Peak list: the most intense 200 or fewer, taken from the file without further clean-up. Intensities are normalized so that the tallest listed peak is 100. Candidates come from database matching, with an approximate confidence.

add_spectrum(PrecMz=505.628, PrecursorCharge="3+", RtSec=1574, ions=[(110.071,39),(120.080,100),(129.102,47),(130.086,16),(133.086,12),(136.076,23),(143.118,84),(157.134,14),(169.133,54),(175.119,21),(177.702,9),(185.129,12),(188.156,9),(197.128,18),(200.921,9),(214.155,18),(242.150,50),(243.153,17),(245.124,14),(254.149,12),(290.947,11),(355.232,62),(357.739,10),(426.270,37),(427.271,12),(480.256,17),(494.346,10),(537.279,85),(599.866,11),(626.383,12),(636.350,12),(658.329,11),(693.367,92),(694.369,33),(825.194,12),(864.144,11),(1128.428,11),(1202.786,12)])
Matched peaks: 175.119 is y1 +R; 480.256 is y4 +AFS; 537.279 is y5 +G; 636.350 is y6 +V; 693.367 is y7 +G; 242.150 is b2 +(+57.02)-IA; 355.232 is b3 +L; 426.270 is b4 +A; 626.383 is b6 +LS; 245.124 is y2-NH3; 143.118 is a1; 214.155 is a2; 157.134 is internal AL-CO; 169.133 is internal PV-CO; 185.129 is internal AL; 197.128 is internal PV; 254.149 is internal PVG; 120.080 is immonium F; 243.153 is b2 isotope; 427.271 is b4 isotope; 694.369 is y7 isotope
Suggested sequence: (+57.02)-IALALSPVGVGAFSR (confidence 0.75)
Neutral mass: 1513.862 Da

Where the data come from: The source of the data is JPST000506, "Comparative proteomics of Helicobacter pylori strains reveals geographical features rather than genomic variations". Recorded for this sample: organism: Helicobacter pylori. Digested with trypsin.